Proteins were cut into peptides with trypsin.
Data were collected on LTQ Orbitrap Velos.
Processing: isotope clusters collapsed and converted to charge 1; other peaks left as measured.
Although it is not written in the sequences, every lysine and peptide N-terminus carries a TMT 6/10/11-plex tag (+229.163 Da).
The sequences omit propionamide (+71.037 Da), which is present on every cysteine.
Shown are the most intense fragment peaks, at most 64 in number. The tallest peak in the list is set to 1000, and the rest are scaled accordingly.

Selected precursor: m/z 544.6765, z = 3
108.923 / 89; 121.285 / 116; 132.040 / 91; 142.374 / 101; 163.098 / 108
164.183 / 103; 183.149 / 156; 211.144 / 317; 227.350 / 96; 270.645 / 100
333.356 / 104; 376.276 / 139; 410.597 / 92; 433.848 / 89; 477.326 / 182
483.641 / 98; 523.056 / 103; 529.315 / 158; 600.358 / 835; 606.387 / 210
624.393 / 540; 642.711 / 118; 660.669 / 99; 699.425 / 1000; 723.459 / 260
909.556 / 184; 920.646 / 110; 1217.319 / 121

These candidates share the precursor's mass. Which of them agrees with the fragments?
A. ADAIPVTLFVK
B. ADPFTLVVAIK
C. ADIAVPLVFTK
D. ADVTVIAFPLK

ADIAVPLVFTK, option C.

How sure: confident
Marked peaks: 699.425 = b(5), 600.358 = b(4), 624.393 = y(3), 211.144 = internal PL, 723.459 = y(4), 606.387 = y(3)-H2O, 909.556 = b(7), 477.326 = y(2), 529.315 = b(3), 183.149 = internal PL-CO, 376.276 = y(1)